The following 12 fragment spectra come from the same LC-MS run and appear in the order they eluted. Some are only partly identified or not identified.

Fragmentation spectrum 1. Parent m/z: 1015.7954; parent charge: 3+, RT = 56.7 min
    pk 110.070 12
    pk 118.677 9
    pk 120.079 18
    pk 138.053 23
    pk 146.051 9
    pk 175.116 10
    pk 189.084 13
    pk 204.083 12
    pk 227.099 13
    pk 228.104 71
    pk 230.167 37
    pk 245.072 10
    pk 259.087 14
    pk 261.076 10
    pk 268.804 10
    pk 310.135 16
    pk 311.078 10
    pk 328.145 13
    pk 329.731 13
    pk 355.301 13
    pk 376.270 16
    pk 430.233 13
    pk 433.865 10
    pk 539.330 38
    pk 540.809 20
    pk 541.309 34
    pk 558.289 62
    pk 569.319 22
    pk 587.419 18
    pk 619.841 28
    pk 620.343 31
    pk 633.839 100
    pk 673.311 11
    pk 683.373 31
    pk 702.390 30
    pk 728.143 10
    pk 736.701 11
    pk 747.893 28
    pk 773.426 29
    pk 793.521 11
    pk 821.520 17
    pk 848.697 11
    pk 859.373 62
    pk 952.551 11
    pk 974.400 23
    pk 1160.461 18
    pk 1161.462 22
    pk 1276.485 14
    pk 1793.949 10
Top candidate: [TMT6plex]-K[TMT6plex]AYMQGEVEFEDGEN[Deamidated]GEDGAASPR (prob. 0.90)
From protein: Inositol 1,4,5-trisphosphate-gated calcium channel ITPR1 (Itpr1, P11881) | Observed mass: 3044.364 Da
Marked peaks:
175.116 → y1
430.233 → y4
558.289 → y6
673.311 → y7
859.373 → y9
974.400 → y10
1160.461 → y12
587.419 → b1
329.731 → b2^2
821.520 → b3
952.551 → b4
540.809 → b5^2
569.319 → b6^2
633.839 → b7^2
683.373 → b8^2
747.893 → b9^2
793.521 → a3
120.079 → imm F
230.167 → whole tag
1161.462 → y12+i

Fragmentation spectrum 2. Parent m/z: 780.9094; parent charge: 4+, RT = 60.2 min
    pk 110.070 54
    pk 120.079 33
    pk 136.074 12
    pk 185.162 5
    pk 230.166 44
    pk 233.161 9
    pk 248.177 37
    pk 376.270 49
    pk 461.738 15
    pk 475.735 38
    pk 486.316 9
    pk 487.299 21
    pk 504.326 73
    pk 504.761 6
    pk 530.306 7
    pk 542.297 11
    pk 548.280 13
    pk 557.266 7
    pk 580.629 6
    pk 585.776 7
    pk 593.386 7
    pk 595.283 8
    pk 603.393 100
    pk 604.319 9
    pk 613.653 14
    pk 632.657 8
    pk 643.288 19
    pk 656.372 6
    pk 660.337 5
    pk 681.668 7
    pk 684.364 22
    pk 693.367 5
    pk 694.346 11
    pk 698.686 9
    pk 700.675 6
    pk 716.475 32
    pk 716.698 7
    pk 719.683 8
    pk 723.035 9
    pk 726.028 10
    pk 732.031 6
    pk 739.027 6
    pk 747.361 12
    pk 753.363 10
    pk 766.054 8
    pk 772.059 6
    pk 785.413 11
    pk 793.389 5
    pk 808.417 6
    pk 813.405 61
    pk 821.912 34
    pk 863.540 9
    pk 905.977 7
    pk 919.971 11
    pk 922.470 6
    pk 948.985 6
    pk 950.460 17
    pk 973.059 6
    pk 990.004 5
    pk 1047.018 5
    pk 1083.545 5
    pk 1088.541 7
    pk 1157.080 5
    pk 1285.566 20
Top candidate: [TMT6plex]-Q[Ammonia-loss]TLEEHYGDK[TMT6plex]PVGM[Oxidation]GGTFIVQK[TMT6plex] (prob. 0.70)
Observed mass: 3119.608 Da
Marked peaks:
376.270 → y1
504.326 → y2
603.393 → y3
716.475 → y4
863.540 → y5
684.364 → b4
813.405 → b5
950.460 → b6
475.735 → b6^2
557.266 → b7^2
585.776 → b8^2
1285.566 → b9
643.288 → b9^2
821.912 → b10^2
548.280 → b10^3
580.629 → b11^3
919.971 → b12^2
613.653 → b12^3
632.657 → b13^3
681.668 → b14^3
700.675 → b15^3
719.683 → b16^3
753.363 → b17^3
486.316 → y2-H2O
487.299 → y2-NH3
656.372 → a4
785.413 → a5
922.470 → a6
530.306 → internal GDK[TMT6plex]
693.367 → internal YGDK[TMT6plex]
110.070 → imm H
120.079 → imm F
136.074 → imm Y
230.166 → whole tag

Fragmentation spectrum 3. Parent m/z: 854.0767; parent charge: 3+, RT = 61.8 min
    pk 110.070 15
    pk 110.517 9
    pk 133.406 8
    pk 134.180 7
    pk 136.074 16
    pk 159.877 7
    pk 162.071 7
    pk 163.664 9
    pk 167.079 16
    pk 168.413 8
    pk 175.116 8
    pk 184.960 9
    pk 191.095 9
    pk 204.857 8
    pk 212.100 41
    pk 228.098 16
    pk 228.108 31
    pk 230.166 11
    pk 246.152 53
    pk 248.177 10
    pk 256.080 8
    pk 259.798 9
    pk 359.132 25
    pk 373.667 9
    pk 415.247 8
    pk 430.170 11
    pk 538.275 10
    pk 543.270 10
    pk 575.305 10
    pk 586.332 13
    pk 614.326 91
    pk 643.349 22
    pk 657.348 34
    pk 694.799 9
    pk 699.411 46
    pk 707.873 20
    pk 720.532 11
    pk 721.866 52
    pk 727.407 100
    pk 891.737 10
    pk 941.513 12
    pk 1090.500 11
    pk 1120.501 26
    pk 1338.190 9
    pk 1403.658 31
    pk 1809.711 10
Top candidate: [TMT6plex]-TGPEIPNM[Oxidation]APSVTNNTDLTDAR via the M+1 peak (prob. 0.90)
From protein: Golgin subfamily A member 1 (Golga1, Q9CW79) | Observed mass: 2559.208 Da (M+1 peak)
Marked peaks:
175.116 → y1
246.152 → y2
575.305 → y5
1120.501 → y10
1403.658 → y13
614.326 → b4
727.407 → b5
586.332 → a4
699.411 → a5
359.132 → internal PNM[Oxidation]
430.170 → internal PNM[Oxidation]A
230.166 → whole tag

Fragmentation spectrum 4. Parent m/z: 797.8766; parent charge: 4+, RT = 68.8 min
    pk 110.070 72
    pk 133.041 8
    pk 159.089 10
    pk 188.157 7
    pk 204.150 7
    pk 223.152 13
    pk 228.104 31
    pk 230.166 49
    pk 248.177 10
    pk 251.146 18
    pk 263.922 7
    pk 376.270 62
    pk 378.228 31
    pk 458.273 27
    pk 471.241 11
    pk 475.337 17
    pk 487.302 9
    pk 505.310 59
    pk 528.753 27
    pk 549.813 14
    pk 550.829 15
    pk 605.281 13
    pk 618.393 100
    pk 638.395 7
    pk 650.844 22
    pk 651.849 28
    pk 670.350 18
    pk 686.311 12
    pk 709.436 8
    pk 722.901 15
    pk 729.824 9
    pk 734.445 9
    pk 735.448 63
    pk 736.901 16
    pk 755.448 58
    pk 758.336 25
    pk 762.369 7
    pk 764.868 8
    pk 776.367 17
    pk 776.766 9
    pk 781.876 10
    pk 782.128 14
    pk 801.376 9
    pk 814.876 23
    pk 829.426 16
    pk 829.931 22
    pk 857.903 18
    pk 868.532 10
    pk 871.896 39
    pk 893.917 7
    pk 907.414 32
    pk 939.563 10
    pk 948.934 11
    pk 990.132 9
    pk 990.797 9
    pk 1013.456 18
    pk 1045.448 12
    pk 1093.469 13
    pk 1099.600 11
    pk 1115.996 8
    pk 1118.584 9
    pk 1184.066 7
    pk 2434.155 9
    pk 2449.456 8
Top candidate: [TMT6plex]-K[Succinyl]PDRDDWESGLNAM[Oxidation]EC[Carbamidomethyl]ALHLEK[TMT6plex] (prob. 0.90)
From protein: Ferritin heavy chain (Fth1, P09528) | Observed mass: 3187.477 Da
Marked peaks:
376.270 → y1
505.310 → y2
618.393 → y3
755.448 → y4
378.228 → y4^2
868.532 → y5
939.563 → y6
1099.600 → y7
458.273 → b1
670.350 → b3
471.241 → b5^2
528.753 → b6^2
686.311 → b8^2
729.824 → b9^2
758.336 → b10^2
814.876 → b11^2
871.896 → b12^2
907.414 → b13^2
605.281 → b13^3
1045.448 → b15^2
487.302 → y2-H2O
1115.996 → y17-NH3^2
781.876 → prec-CH4SO^4
223.152 → internal LH-CO
251.146 → internal LH
110.070 → imm H
133.041 → imm C(cam)
159.089 → imm W
230.166 → whole tag
782.128 → prec-CH4SO^4+i

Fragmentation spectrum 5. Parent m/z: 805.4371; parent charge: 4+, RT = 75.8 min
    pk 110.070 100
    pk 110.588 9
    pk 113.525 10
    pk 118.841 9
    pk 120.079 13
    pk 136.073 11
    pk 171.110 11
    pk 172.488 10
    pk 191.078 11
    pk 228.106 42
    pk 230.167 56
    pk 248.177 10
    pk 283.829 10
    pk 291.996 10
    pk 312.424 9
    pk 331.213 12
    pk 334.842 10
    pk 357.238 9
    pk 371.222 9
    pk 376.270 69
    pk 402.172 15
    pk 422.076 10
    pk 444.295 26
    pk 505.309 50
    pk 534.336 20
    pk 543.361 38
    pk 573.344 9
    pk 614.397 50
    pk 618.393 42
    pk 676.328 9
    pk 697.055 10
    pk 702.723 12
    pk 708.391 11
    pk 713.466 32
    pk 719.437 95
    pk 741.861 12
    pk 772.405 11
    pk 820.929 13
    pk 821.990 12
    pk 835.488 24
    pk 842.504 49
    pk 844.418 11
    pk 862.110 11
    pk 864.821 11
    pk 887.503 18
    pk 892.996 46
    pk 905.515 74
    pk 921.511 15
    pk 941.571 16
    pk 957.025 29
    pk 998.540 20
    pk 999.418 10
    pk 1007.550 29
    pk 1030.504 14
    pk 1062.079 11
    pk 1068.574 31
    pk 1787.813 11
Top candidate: [TMT6plex]-TIVAVEVQDQK[TMT6plex]N[Deamidated]GATHYWTLEK[TMT6plex] (prob. 0.98)
From protein: Kinesin-like protein KIF1A (Kif1a, P33173) | Observed mass: 3217.719 Da
Marked peaks:
376.270 → y1
505.309 → y2
618.393 → y3
719.437 → y4
905.515 → y5
1068.574 → y6
331.213 → b1
444.295 → b2
543.361 → b3
614.397 → b4
713.466 → b5
842.504 → b6
941.571 → b7
835.488 → b11^2
892.996 → b12^2
921.511 → b13^2
957.025 → b14^2
1007.550 → b15^2
887.503 → y5-H2O
998.540 → b15-H2O^2
171.110 → internal VA
402.172 → internal THY
110.070 → imm H
136.073 → imm Y
230.167 → whole tag

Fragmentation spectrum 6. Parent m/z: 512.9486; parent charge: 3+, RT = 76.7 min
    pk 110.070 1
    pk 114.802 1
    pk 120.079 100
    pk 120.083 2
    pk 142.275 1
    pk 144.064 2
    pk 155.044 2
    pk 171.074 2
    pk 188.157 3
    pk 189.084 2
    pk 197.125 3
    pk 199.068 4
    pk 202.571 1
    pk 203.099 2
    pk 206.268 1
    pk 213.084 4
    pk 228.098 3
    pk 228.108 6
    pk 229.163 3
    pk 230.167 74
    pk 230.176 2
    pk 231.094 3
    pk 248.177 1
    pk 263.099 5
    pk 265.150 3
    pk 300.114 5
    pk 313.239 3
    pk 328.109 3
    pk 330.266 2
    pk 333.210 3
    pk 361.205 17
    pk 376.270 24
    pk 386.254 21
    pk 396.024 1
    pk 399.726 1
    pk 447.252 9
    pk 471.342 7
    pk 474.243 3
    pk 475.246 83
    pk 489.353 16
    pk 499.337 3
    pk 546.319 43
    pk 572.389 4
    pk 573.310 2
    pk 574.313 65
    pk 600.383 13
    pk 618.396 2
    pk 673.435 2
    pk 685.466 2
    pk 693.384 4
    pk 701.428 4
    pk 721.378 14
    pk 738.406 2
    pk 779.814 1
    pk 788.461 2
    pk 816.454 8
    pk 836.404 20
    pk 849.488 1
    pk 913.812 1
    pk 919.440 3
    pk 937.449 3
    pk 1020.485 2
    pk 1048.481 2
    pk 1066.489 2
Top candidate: [TMT6plex]-MNVFDT[Dehydrated]ELK[TMT6plex] (prob. 0.55) / [TMT6plex]-MNVFDTE[Dehydrated]LK[TMT6plex] (prob. 0.30)
From protein: Sarcoplasmic/endoplasmic reticulum calcium ATPase 2 (Atp2a2, O55143) | Observed mass: 1535.824 Da
Marked peaks under the best match:
376.270 → y1
489.353 → y2
618.396 → y3
701.428 → y4
816.454 → y5
361.205 → b1
475.246 → b2
574.313 → b3
721.378 → b4
836.404 → b5
919.440 → b6
1048.481 → b7
471.342 → y2-H2O
600.383 → y3-H2O
399.726 → y5-H2O^2
333.210 → a1
447.252 → a2
546.319 → a3
693.384 → a4
1020.485 → a7
171.074 → internal DT[Dehydrated]-CO
199.068 → internal DT[Dehydrated]
213.084 → internal T[Dehydrated]E
263.099 → internal FD
328.109 → internal DT[Dehydrated]E
120.079 → imm F
230.167 → whole tag

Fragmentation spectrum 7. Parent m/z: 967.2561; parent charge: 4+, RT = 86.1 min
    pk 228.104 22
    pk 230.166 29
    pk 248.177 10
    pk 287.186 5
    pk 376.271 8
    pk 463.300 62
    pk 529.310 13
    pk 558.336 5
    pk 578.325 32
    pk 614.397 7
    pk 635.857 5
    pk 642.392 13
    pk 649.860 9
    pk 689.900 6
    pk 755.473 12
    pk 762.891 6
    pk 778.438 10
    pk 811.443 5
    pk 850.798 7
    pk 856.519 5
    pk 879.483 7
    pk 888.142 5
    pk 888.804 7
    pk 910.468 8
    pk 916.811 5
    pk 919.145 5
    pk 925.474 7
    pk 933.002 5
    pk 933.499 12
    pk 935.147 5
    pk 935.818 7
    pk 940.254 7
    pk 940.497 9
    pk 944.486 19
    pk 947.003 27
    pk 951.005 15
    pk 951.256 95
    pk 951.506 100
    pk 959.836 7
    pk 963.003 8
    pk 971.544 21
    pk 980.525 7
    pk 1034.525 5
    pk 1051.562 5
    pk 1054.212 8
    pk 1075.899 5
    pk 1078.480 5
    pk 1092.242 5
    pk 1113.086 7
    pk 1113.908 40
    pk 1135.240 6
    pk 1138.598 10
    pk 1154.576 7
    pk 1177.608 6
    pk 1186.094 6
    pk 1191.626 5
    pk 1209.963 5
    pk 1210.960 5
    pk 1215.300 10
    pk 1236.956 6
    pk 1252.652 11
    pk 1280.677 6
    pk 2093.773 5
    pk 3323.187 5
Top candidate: [TMT6plex]-GLEILTDM[Oxidation]SRPVQLSDRETLLNSATTSLN[Deamidated]SK[TMT6plex] via the M+1 peak (prob. 0.45) / [TMT6plex]-GLEILTDM[Oxidation]SRPVQLSDRETLLN[Deamidated]SATTSLN[Deamidated]SK[TMT6plex] (prob. 0.20) / [TMT6plex]-GLEILTDM[Oxidation]SR[Deamidated]PVQLSDRETLLNSATTSLN[Deamidated]SK[TMT6plex] (prob. 0.10)
Observed mass: 3864.995 Da (M+1 peak)
Marked peaks under the best match:
376.271 → y1
463.300 → y2
578.325 → y3
778.438 → y5
879.483 → y6
980.525 → y7
1051.562 → y8
1138.598 → y9
933.002 → y15^2
287.186 → b1
529.310 → b3
642.392 → b4
755.473 → b5
856.519 → b6
971.544 → b7
614.397 → a4
951.005 → prec-CH4SO^4
230.166 → whole tag
933.499 → y15^2+i
951.256 → prec-CH4SO^4+i
951.506 → prec-CH4SO^4+2i

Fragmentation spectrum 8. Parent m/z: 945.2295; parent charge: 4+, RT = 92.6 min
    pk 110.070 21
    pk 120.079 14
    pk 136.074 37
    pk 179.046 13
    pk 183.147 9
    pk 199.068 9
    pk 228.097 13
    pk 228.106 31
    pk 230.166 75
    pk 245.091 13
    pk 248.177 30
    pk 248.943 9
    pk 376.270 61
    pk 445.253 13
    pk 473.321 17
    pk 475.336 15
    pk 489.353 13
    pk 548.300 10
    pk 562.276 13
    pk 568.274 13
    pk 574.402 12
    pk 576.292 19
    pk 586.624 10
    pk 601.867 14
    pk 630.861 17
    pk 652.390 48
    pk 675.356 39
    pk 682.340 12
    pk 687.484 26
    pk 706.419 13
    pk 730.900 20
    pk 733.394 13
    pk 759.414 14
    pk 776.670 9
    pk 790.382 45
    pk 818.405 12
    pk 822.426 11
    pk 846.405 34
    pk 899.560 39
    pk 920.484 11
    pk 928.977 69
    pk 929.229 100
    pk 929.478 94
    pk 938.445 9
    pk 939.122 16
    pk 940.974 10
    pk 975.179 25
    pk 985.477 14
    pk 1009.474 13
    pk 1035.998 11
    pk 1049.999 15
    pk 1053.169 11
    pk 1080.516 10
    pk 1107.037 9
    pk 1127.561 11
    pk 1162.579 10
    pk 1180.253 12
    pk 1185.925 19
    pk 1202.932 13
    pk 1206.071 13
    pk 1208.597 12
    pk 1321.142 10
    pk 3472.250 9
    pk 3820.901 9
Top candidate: [TMT6plex]-SQMVDLK[TMT6plex]AEGYC[Carbamidomethyl]EELM[Oxidation]DTFRPDIVVK[TMT6plex] via the M+1 peak (prob. 0.99)
From protein: F-box only protein 6 (Fbxo6, Q9QZN4) | Observed mass: 3776.889 Da (M+1 peak)
Marked peaks:
376.270 → y1
475.336 → y2
574.402 → y3
687.484 → y4
899.560 → y6
601.867 → y8^2
652.390 → y9^2
445.253 → b2
576.292 → b3
675.356 → b4
790.382 → b5
630.861 → b7^2
730.900 → b9^2
759.414 → b10^2
985.477 → b13^2
1049.999 → b14^2
548.300 → a3
928.977 → prec-CH4SO^4
120.079 → imm F
136.074 → imm Y
230.166 → whole tag
929.229 → prec-CH4SO^4+i
929.478 → prec-CH4SO^4+2i

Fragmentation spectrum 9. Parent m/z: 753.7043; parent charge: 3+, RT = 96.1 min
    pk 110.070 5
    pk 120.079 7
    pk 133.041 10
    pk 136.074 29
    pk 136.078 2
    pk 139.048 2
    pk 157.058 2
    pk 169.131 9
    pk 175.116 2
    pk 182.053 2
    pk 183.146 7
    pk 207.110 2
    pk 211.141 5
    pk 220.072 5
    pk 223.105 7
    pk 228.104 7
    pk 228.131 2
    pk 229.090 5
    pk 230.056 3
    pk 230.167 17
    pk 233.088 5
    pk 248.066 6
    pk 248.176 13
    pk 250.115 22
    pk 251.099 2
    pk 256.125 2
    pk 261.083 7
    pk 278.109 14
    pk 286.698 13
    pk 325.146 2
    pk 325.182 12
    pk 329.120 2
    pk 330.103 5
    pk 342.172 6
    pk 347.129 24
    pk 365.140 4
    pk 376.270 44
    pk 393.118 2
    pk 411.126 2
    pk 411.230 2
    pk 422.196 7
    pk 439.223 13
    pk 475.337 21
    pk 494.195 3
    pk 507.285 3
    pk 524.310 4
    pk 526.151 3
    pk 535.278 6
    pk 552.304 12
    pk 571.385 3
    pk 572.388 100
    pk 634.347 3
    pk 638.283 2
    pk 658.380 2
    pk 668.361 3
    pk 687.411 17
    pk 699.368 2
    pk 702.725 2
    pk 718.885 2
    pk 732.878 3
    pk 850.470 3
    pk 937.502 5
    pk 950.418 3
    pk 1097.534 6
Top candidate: NYSFPLNNLVC[Carbamidomethyl]SYDPVK[TMT6plex] (prob. 0.99)
From protein: Deubiquitinating protein VCPIP1 (Vcpip1, Q8CDG3) | Observed mass: 2258.091 Da
Marked peaks:
376.270 → y1
475.337 → y2
572.388 → y3
286.698 → y3^2
687.411 → y4
850.470 → y5
937.502 → y6
1097.534 → y7
278.109 → b2
365.140 → b3
950.418 → b8
261.083 → b2-NH3
347.129 → b3-H2O
494.195 → b4-H2O
250.115 → a2
183.146 → internal PL-CO
211.141 → internal PL
220.072 → internal C[Carbamidomethyl]S-CO
223.105 → internal YS-CO
228.131 → internal LN
229.090 → internal NN
230.056 → internal C[Carbamidomethyl]S-H2O
233.088 → internal YS-H2O
248.066 → internal C[Carbamidomethyl]S
251.099 → internal YS
325.182 → internal PLN
342.172 → internal LNN
393.118 → internal C[Carbamidomethyl]SY-H2O
411.126 → internal C[Carbamidomethyl]SY
439.223 → internal PLNN
526.151 → internal C[Carbamidomethyl]SYD
552.304 → internal PLNNL
120.079 → imm F
133.041 → imm C(cam)
136.074 → imm Y
230.167 → whole tag

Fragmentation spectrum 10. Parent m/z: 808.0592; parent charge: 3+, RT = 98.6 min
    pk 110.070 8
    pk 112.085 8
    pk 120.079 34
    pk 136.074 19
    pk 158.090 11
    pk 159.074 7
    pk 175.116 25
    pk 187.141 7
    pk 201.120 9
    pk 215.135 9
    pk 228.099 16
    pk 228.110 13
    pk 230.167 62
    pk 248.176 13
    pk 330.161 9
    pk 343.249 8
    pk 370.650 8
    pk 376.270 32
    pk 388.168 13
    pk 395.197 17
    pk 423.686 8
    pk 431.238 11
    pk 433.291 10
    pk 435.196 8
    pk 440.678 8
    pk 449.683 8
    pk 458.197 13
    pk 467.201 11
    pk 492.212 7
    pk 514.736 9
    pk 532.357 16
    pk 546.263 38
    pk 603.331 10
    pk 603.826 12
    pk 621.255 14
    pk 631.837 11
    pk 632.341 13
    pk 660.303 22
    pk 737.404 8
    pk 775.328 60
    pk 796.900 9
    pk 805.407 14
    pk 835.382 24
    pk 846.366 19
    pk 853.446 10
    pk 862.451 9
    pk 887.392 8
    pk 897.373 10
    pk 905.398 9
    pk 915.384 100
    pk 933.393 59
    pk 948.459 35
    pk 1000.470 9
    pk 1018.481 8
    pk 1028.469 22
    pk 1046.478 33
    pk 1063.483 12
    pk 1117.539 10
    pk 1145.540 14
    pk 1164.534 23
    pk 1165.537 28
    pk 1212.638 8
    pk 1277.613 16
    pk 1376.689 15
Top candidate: [TMT6plex]-GGSDNDASLVITDLTLED[Dehydrated]YGR (prob. 0.80)
Observed mass: 2421.156 Da
Marked peaks:
175.116 → y1
395.197 → y3
492.212 → y4
621.255 → y5
835.382 → y7
948.459 → y8
1063.483 → y9
1164.534 → y10
1277.613 → y11
1376.689 → y12
431.238 → b3
546.263 → b4
660.303 → b5
775.328 → b6
846.366 → b7
933.393 → b8
1046.478 → b9
1145.540 → b10
158.090 → y1-NH3
915.384 → b8-H2O
1028.469 → b9-H2O
905.398 → a8
1018.481 → a9
159.074 → internal AS
187.141 → internal IT-CO
201.120 → internal SL
215.135 → internal IT
330.161 → internal ITD
112.085 → imm R-NH3
136.074 → imm Y
230.167 → whole tag
1165.537 → y10+i

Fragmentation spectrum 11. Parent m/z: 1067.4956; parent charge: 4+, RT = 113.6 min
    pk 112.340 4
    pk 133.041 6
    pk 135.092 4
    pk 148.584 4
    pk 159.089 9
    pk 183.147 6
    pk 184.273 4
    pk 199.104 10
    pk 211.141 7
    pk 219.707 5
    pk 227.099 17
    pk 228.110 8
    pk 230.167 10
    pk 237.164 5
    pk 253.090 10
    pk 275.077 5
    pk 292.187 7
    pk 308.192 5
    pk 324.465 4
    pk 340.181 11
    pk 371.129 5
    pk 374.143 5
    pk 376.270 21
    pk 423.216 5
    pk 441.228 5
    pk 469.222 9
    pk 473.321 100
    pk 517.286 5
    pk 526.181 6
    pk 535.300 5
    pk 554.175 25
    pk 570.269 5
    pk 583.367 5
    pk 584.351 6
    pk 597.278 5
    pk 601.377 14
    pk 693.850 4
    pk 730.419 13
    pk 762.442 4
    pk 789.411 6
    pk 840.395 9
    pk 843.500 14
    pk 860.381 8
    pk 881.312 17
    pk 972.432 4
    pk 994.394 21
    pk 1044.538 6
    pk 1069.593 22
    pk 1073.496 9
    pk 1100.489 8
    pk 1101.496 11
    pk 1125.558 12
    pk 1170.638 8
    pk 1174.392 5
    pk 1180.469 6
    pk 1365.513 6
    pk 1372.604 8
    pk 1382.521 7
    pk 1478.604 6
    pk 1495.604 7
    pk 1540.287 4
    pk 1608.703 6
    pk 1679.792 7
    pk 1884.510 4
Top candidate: DHDGEPTEIWDSLLSNENEGSSVLVNC[Carbamidomethyl]VTPELEQPK[TMT6plex] (prob. 0.90)
From protein: Microtubule-associated protein 9 (Map9, Q3TRR0) | Observed mass: 4265.953 Da
Marked peaks:
376.270 → y1
473.321 → y2
237.164 → y2^2
601.377 → y3
730.419 → y4
843.500 → y5
1069.593 → y7
535.300 → y7^2
1170.638 → y8
253.090 → b2
554.175 → b5
881.312 → b8
994.394 → b9
1180.469 → b10
1382.521 → b12
1495.604 → b13
1608.703 → b14
583.367 → y3-H2O
584.351 → y3-NH3
526.181 → a5
199.104 → internal PT
227.099 → internal EP
275.077 → internal NC[Carbamidomethyl]
340.181 → internal PEL
374.143 → internal VNC[Carbamidomethyl]
441.228 → internal PTEI
469.222 → internal PELE
597.278 → internal PELEQ
133.041 → imm C(cam)
159.089 → imm W
230.167 → whole tag

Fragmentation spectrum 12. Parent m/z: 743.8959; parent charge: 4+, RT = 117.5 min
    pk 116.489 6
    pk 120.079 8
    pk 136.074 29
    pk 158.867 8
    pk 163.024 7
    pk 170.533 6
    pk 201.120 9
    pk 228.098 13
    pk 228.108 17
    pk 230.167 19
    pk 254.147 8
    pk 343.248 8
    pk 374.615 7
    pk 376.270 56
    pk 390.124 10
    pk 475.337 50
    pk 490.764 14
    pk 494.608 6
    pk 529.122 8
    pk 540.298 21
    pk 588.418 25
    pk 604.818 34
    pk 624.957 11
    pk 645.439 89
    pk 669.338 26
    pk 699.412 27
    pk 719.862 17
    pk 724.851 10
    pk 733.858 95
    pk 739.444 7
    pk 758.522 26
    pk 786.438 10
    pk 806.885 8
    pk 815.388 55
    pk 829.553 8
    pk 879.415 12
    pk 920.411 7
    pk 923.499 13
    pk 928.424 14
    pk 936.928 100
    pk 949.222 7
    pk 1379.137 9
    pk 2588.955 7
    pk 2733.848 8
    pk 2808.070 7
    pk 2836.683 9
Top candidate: [TMT6plex]-ILQN[Deamidated]SHGVEEEYQDLASALGLVK[TMT6plex] (prob. 0.85) / [TMT6plex]-ILQ[Deamidated]NSHGVEEEYQDLASALGLVK[TMT6plex] (prob. 0.10)
From protein: Rho guanine nucleotide exchange factor 2 (Arhgef2, Q60875) | Observed mass: 2971.554 Da
Marked peaks under the best match:
376.270 → y1
475.337 → y2
588.418 → y3
645.439 → y4
758.522 → y5
829.553 → y6
343.248 → b1
699.412 → b4
786.438 → b5
923.499 → b6
490.764 → b7^2
540.298 → b8^2
604.818 → b9^2
669.338 → b10^2
733.858 → b11^2
815.388 → b12^2
879.415 → b13^2
936.928 → b14^2
724.851 → b11-H2O^2
928.424 → b14-NH3^2
136.074 → imm Y
230.167 → whole tag

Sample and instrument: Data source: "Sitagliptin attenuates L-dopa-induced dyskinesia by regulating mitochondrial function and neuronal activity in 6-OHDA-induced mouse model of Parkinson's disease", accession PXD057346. The analysed material came from Mus musculus. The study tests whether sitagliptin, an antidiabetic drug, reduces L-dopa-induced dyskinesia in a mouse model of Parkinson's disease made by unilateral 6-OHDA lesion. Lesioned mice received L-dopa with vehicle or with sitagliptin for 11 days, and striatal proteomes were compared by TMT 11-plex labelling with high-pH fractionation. The sample: run type: fraction series; material: striatum; mixed conditions: vehicle + L-dopa and sitagliptin + L-dopa; fraction: fraction 05. The digestion used trypsin. Instrument: Orbitrap Exploris 240, HCD.